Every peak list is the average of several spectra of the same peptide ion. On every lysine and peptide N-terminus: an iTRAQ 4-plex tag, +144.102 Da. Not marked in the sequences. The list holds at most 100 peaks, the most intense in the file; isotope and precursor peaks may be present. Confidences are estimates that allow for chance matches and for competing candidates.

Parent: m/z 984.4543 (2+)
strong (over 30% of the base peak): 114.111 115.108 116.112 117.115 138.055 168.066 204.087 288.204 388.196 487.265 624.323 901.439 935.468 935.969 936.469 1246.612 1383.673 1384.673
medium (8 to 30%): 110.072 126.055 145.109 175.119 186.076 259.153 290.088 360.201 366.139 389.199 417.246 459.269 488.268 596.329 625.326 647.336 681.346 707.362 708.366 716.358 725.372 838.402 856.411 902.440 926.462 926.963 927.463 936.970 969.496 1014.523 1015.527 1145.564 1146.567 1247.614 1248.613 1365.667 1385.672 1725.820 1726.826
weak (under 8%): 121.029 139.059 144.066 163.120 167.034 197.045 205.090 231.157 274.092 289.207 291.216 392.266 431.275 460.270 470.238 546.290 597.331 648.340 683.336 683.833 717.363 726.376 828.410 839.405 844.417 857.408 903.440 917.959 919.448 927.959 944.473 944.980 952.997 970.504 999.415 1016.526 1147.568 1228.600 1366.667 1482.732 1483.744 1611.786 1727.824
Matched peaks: 175.119 [y1 +R]; 288.204 [y2 +I]; 417.246 [y3 +E]; 546.290 [y4 +E]; 647.336 [y5 +T]; 999.415 [y8 +GQS(ph)]; 259.153 [b1 +N]; 388.196 [b2 +E]; 487.265 [b3 +V]; 624.323 [b4 +H]; 725.372 [b5 +T]; 856.411 [b6 +M]; 969.496 [b7 +L]; 716.358 [y6-H3PO4]; 844.417 [y7-H3PO4]; 901.439 [y8-H3PO4]; 1014.523 [y9-H3PO4]; 1145.564 [y10-H3PO4]; 1246.612 [y11-H3PO4]; 1383.673 [y12-H3PO4]; 1482.732 [y13-H3PO4]; 1611.786 [y14-H3PO4]; 470.238 [b3-NH3]; 707.362 [b5-H2O]; 838.402 [b6-H2O]; 231.157 [a1]; 360.201 [a2]; 459.269 [a3]; 596.329 [a4]; 828.410 [a6]; 935.468 [precursor-H3PO4++]; 110.072 [imm(H)]; 145.109 [intact tag]; 114.111 [reporter]; 115.108 [reporter]; 116.112 [reporter]; 117.115 [reporter]; 289.207 [y2 M+1]; 389.199 [b2 M+1]; 460.270 [a3 M+1]; 488.268 [b3 M+1]; 597.331 [a4 M+1]; 625.326 [b4 M+1]; 648.340 [y5 M+1]; 708.366 [b5-H2O M+1]; 717.363 [y6-H3PO4 M+1]; 726.376 [b5 M+1]; 839.405 [b6-H2O M+1]; 857.408 [b6 M+1]; 902.440 [y8-H3PO4 M+1]; 903.440 [y8-H3PO4 M+2]; 935.969 [precursor-H3PO4++ M+1]; 936.469 [precursor-H3PO4++ M+2]; 936.970 [precursor-H3PO4++ M+3]; 970.504 [b7 M+1]; 1015.527 [y9-H3PO4 M+1]; 1016.526 [y9-H3PO4 M+2]; 1146.567 [y10-H3PO4 M+1]; 1147.568 [y10-H3PO4 M+2]; 1247.614 [y11-H3PO4 M+1]; 1248.613 [y11-H3PO4 M+2]; 1384.673 [y12-H3PO4 M+1]; 1385.672 [y12-H3PO4 M+2]; 1483.744 [y13-H3PO4 M+1]
Possible peptides: {"NEVHTMLGQS(ph)TEEIR": "98%"}
Monoisotopic mass: 1966.8941 Da
Intensity explained: 74%
Bonds covered: 12 of 14
Protein's organism: Mus musculus

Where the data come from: The sample derives from Mus musculus. Fragmentation technique: HCD.